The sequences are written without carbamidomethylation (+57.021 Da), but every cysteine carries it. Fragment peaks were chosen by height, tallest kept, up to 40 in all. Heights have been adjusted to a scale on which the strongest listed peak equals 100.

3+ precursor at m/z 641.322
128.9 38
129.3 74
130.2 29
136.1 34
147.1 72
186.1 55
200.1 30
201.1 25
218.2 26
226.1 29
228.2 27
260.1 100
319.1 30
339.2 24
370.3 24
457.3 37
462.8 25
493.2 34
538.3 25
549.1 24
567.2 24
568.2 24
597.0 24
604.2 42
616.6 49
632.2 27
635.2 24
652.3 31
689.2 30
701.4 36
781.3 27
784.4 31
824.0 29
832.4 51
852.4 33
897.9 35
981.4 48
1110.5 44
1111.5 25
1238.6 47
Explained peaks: 147.1 is y1, 260.1 is y2, 538.3 is y4, 652.3 is y5, 781.3 is y6, 852.4 is y7, 981.4 is y8, 1110.5 is y9, 1238.6 is y10, 784.4 is y13 2+, 832.4 is b14 2+, 226.1 is b2-NH3, 339.2 is b3-NH3, 136.1 is immonium Y, 1111.5 is y9 iso1
Suggested sequence: KNLEQAKEEAENYDLK
Estimated probability: 0.99
PTMs: none
Share of listed intensity explained: 43%
Bond coverage: 10 of 15
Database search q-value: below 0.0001
Residues the ladder does not order: K1-L3, E4-A6, Y13-D14

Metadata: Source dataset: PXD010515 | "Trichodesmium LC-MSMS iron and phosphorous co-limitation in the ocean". The sample was sourced from Trichodesmium erythraeum IMS101. Conditions of this sample: strain: IMS101. The protease here was trypsin. Analysis was carried out on Orbitrap Fusion. The fragment scans are low resolution (about ±0.5 m/z).